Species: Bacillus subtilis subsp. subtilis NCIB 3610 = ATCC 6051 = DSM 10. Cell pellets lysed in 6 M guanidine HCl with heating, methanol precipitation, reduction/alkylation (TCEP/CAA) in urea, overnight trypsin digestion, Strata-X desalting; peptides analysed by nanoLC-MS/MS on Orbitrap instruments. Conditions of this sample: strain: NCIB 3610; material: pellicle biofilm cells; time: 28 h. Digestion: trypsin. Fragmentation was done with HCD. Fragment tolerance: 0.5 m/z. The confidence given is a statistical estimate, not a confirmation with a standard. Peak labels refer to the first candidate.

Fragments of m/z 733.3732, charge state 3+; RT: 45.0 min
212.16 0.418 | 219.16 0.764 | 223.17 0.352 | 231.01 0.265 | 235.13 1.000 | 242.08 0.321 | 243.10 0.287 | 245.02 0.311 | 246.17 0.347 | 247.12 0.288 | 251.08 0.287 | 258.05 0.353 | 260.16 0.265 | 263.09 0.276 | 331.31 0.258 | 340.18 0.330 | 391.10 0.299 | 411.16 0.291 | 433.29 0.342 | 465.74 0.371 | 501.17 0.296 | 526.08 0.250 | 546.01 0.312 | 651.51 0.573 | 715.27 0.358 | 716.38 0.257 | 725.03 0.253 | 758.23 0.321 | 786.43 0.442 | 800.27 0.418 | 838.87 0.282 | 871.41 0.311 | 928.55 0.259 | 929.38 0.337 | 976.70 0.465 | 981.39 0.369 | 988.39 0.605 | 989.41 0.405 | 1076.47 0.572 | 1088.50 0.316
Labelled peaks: y4 (501.17), y4 2+ (251.08), y7 (786.43), y9 (988.39), y16 2+ (871.41), y18 2+ (976.70), y18 3+ (651.51), a2 (219.16), y9 M+1 (989.41)
ID: FVPNQAMSVHVSDGLDVNIR
How sure: good, 90%
Runners-up: -
Chemical formula: C95H152N28O30S
Calculated mass: 2197.0950 Da
Error: +1.3 ppm
Backbone bonds with an ion: 5 of 19
Protein match: Stage IV sporulation protein A (spoIVA, P35149)
Position in protein: 75-94
Organism: Bacillus subtilis
Observed mass: 2197.098 Da
Stretches of unproven order: F1-V2, P3-N4, Q5-V11, S12-D13, G14-D16, V17-R20